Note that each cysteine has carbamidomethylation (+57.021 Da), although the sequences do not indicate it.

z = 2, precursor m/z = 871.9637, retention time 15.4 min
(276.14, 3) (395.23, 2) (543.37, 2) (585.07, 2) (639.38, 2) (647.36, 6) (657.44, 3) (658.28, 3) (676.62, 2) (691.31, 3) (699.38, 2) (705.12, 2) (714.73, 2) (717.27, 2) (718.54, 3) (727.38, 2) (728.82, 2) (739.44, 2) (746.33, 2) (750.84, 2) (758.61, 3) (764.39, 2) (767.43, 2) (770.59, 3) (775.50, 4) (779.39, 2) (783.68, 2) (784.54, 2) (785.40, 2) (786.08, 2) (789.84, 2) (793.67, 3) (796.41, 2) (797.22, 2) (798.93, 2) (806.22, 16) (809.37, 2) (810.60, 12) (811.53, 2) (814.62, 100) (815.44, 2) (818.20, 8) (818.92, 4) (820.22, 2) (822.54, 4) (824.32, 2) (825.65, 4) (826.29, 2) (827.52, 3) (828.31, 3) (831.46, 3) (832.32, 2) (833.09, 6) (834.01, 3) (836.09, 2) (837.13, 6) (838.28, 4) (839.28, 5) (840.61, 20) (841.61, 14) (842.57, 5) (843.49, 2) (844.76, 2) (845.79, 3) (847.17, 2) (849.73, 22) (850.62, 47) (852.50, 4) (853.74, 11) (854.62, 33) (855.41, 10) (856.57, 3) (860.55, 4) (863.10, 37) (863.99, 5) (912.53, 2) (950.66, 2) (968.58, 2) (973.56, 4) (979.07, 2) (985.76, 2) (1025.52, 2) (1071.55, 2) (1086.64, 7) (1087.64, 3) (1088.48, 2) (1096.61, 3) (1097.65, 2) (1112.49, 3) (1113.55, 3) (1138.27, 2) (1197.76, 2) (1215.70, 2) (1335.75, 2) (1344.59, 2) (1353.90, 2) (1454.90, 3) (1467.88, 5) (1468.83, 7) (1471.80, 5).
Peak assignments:
| m/z | ion |
|---|---|
| 276.14 | y2 +TR |
| 647.36 | y6 |
| 775.50 | y7 +K |
| 973.56 | y9 +VV |
| 1086.64 | y10 +I |
| 1471.80 | y13 +QQE |
| 814.62 | y14²⁺ +R |
| 657.44 | b5 |
| 968.58 | b8 +IVV |
| 1096.61 | b9 +K |
| 1467.88 | b13 |
| 1197.76 | y11-H2O |
| 852.50 | b7-NH3 |
| 863.10 | p-H2O²⁺ |
| 1087.64 | y10 isotope |
| 1097.65 | b9 isotope |
Hits:
- DRQQEIVVKGANETR (confidence 99%)
Formula: C71H123N25O26
Monoisotopic mass: 1741.9071 Da
Share of listed intensity explained: 33%
Bonds covered: 7 of 14
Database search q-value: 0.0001
Neutral mass: 1741.913 Da
Stretches of unproven order: Q3-E5, G10-E13, T14-R15

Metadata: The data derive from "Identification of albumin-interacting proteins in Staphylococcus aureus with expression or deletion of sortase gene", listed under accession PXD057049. In terms of species, the sample is from Staphylococcus aureus. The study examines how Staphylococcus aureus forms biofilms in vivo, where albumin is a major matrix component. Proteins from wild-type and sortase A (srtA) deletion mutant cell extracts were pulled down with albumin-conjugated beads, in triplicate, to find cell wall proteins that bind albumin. Sample details: genotype: srtA deletion; treatment: albumin bait; extract: albumin pull-down. The peptides result from digestion with trypsin. Recorded with CID fragmentation (instrument: LTQ Orbitrap Elite). Fragments were measured at unit resolution, so match them within 0.5 m/z.